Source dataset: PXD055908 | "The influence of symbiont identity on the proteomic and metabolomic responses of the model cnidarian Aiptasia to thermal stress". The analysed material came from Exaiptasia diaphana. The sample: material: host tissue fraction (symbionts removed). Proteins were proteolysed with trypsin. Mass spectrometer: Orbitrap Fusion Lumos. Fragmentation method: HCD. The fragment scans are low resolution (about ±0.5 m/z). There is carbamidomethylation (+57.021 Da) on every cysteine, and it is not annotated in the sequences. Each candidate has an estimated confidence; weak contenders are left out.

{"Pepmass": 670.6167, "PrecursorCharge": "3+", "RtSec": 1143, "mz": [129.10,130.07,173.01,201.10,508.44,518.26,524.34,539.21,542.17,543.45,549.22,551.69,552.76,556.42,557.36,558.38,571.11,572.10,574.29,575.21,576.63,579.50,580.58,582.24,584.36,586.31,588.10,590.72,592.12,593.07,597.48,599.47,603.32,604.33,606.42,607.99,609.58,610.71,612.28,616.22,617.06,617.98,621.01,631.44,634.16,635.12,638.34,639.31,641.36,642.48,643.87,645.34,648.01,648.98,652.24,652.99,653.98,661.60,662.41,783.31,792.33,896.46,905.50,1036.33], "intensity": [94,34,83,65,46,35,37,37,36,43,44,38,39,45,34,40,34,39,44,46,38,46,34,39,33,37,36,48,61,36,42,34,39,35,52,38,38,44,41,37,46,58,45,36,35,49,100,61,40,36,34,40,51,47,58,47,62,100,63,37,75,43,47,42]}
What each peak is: 173.01 is a_2 | 201.10 is b_2 | 549.22 is y_5 | 574.29 is b_5 | 590.72 is y_10++ | 783.31 is y_13++ | 792.33 is y_7 | 905.50 is y_15++
Candidate: AEEDEKEEEENEEATTK
Estimated confidence: strong, 90%
PTMs: none
Calculated mass: 2008.8233 Da
Error: +2.5 ppm
Intensity explained: 15%
Backbone bonds with an ion: 6 of 16
Source protein: Transporter (A0A913X270)
Location: 35-51